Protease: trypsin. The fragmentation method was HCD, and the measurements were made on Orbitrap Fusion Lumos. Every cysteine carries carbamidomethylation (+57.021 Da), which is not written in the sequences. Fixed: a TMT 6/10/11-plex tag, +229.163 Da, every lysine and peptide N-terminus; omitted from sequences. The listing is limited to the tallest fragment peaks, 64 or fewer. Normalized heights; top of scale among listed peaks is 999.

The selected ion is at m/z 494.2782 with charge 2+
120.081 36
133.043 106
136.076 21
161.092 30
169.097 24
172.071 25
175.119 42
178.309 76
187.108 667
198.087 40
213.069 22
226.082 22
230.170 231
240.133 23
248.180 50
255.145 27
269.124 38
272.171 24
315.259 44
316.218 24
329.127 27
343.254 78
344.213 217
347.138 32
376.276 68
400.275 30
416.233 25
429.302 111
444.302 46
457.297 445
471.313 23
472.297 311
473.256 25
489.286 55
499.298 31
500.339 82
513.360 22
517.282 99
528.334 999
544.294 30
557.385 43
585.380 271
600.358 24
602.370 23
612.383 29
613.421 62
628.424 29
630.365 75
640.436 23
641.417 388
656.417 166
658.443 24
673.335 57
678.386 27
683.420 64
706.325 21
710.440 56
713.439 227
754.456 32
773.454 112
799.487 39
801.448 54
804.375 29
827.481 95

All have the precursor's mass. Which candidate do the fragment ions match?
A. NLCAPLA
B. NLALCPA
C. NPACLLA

B: NLALCPA. Compare the matched b and y ions: 2 for A, 7 for B and 2 for C.

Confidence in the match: 90%
Explained peaks: 528.334 is b3; 187.108 is y2; 457.297 is b2; 641.417 is b4; 230.170 is cleaved tag; 344.213 is b1; 773.454 is a5; 429.302 is a2; 133.043 is immonium C(cam); 500.339 is a3; 613.421 is a4; 801.448 is b5; 347.138 is y3; 329.127 is y3-H2O; 169.097 is y2-H2O; 316.218 is a1